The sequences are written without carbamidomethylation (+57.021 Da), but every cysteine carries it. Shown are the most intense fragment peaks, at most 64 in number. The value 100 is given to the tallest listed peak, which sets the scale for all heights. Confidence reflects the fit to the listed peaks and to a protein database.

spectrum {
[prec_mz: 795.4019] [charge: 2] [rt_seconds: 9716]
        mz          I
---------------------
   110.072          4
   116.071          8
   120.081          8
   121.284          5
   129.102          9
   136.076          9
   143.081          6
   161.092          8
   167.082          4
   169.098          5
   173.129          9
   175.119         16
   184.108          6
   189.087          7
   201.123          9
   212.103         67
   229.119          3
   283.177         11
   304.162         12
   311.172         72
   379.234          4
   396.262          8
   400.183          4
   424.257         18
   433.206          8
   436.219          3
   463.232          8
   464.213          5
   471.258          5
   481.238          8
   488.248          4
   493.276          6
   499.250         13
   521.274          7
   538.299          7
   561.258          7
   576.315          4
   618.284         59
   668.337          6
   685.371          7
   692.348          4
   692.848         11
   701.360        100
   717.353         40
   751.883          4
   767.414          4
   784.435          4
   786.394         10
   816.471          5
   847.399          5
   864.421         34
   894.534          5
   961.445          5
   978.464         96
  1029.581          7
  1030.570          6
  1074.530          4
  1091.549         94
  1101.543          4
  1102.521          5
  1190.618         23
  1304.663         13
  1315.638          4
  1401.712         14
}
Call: STPNVINFVGQEER (0.99)
Modified residues: none
Molecular formula: C68H108N20O24
Calculated mass: 1588.7845 Da
Precursor mass error: +3.0 ppm
Explained intensity: 81%
Bond coverage: 13 of 13
Neutral mass: 1588.789 Da
Order taken from the database: none
Peak identities: imm F at 120.081 | a2 at 161.092 | y1 at 175.119 | int(PN-CO) at 184.108 | b2 at 189.087 | int(PN) at 212.103 | y2 at 304.162 | int(PNV) at 311.172 | b4 at 400.183 | int(PNVI) at 424.257 | y3 at 433.206 | a5 at 471.258 | b5-H2O at 481.238 | b5 at 499.250 | int(PNVIN) at 538.299 | y4 at 561.258 | y5 at 618.284 | int(PNVINF) at 685.371 | y12-NH3(2+) at 692.848 | y12(2+) at 701.360 | y6 at 717.353 | y13(2+) at 751.883 | precursor-H2O(2+) at 786.394 | y7-NH3 at 847.399 | y7 at 864.421 | y8-NH3 at 961.445 | y8 at 978.464 | y9-NH3 at 1074.530 | y9 at 1091.549 | y10 at 1190.618 | y11 at 1304.663 | y12 at 1401.712

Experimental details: The peptides result from digestion with trypsin. The fragmentation method was HCD, and the measurements were made on Q Exactive.